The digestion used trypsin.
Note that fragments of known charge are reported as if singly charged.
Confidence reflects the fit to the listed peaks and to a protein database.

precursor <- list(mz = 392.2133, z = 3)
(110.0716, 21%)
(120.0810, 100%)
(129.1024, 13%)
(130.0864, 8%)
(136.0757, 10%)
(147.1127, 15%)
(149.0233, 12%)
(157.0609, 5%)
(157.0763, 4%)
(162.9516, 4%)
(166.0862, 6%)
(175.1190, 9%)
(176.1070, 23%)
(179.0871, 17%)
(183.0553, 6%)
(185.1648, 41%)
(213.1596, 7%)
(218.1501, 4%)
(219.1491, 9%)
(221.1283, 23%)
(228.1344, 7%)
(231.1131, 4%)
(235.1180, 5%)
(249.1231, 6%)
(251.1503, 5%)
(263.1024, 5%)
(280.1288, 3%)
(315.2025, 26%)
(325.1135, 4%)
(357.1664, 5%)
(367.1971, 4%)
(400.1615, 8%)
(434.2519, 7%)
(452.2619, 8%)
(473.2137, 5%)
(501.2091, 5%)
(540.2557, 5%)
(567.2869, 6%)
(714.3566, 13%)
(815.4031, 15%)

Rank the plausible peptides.
LVFTFDHPAK
Confidence: 99%

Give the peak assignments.
immonium H at 110.0716; immonium F at 120.0810; y1-H2O at 129.1024; y1-NH3 at 130.0864; y1 at 147.1127; a2 at 185.1648; b2 at 213.1596; y2 at 218.1501; internal FT-CO at 221.1283; internal FT-H2O at 231.1131; internal HP at 235.1180; internal FT at 249.1231; internal FD at 263.1024; y3 at 315.2025; internal FDH at 400.1615; y4-H2O at 434.2519; y4 at 452.2619; internal TFDH at 501.2091; y5 at 567.2869; y6 at 714.3566; y7 at 815.4031

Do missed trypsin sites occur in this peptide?
No.

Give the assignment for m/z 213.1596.
Ion: b2. m/z: 213.1596. Corresponds to the first 2 residues (LV), charge 1+.

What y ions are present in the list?
y1, y2, y3, y4, y5, y6 and y7.